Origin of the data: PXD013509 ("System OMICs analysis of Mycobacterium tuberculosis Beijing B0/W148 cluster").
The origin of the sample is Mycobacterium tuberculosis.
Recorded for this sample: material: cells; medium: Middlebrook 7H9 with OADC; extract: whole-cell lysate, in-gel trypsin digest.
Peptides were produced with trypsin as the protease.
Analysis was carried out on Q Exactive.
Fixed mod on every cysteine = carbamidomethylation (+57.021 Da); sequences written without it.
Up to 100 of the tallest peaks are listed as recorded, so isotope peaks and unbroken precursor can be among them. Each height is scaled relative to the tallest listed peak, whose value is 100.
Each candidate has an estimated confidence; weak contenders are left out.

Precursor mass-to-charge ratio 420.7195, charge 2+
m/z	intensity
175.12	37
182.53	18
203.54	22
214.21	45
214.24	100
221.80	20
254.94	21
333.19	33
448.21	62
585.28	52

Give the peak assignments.
175.12 -> y1 +R, 333.19 -> y3 +AS, 448.21 -> y4 +D, 585.28 -> y5 +H

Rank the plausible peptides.
AALHDASR
Posterior probability: 0.99
Also possible: none found